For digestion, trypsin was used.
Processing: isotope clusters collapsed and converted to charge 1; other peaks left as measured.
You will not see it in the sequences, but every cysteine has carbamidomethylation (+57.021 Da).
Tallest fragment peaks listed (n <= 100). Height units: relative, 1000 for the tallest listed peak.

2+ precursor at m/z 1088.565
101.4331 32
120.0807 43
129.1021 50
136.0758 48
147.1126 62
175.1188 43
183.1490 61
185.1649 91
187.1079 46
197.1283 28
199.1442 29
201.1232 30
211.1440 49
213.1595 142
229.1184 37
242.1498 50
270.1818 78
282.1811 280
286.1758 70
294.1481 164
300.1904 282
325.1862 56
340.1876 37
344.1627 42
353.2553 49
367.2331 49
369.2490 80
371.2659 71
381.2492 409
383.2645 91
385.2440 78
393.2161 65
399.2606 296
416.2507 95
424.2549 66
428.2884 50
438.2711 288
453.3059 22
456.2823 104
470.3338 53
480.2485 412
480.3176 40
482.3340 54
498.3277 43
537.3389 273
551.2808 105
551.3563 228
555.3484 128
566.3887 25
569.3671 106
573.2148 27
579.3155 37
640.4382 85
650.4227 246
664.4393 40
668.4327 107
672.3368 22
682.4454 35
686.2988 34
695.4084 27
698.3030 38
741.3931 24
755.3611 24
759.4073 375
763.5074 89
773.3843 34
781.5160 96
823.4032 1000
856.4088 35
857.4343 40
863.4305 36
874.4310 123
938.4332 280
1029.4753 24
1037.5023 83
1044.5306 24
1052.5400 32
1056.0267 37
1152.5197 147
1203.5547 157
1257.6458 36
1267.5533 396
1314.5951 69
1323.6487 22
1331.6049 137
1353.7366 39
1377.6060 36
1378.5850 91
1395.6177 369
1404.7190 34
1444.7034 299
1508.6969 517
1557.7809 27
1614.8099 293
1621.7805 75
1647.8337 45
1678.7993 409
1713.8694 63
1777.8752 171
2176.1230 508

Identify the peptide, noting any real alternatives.
VLSVVGLLQDDVDPM[Oxidation]VSVM[Oxidation]K, probability 0.99

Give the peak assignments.
147.1126,y1
294.1481,y2
393.2161,y3
480.2485,y4
579.3155,y5
823.4032,y7
938.4332,y8
1037.5023,y9
1152.5197,y10
1267.5533,y11
1395.6177,y12
698.3030,y12++
1508.6969,y13
1621.7805,y14
1678.7993,y15
1777.8752,y16
213.1595,b2
300.1904,b3
399.2606,b4
498.3277,b5
555.3484,b6
668.4327,b7
781.5160,b8
1353.7366,b13
129.1021,y1-H2O
416.2507,y4-CH4SO
759.4073,y7-CH4SO
874.4310,y8-CH4SO
1203.5547,y11-CH4SO
1331.6049,y12-CH4SO
1377.6060,y12-H2O
1378.5850,y12-NH3
1444.7034,y13-CH4SO
1557.7809,y14-CH4SO
1614.8099,y15-CH4SO
1713.8694,y16-CH4SO
282.1811,b3-H2O
381.2492,b4-H2O
480.3176,b5-H2O
537.3389,b6-H2O
650.4227,b7-H2O
763.5074,b8-H2O
185.1649,a2
371.2659,a4
470.3338,a5
640.4382,a7
2176.1230,parent
187.1079,SV internal
199.1442,VV internal
201.1232,LS internal
242.1498,LQ internal
270.1818,VGL internal
286.1758,SVV internal
344.1627,PM[Oxidation]V internal
369.2490,VVGL internal
383.2645,VGLL internal

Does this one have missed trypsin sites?
None.